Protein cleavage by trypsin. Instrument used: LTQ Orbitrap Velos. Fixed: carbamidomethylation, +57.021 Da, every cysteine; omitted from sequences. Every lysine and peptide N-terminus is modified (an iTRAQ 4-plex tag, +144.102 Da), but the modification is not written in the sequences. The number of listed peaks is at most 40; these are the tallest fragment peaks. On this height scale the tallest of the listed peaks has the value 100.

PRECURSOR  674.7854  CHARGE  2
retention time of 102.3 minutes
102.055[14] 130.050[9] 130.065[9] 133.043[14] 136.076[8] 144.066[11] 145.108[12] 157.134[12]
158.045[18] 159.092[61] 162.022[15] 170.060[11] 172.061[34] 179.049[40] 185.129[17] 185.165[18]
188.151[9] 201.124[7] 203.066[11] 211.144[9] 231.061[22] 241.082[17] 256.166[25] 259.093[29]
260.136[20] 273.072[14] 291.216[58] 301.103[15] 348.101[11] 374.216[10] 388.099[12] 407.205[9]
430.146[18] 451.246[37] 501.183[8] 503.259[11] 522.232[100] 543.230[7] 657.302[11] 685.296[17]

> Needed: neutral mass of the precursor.
First m/z − 1.00728, then × 2: 1347.556 Da.

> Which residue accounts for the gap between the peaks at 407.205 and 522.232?
The step is 115.027; aspartate (D) has residue mass 115.027 and matches it.

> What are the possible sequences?
DFDYIADWC (prob. 98%)

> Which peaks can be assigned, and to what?
522.232 b3
159.092 Imm-W
179.049 y1
260.136 b1
685.296 b4
133.043 Imm-C(cam)
145.108 intact tag
657.302 a4
407.205 b2
136.076 Imm-Y

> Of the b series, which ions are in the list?
b1, b2, b3 and b4.

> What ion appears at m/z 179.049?
m/z 179.049 is identified as y1, representing the last residue (C), charge 1+.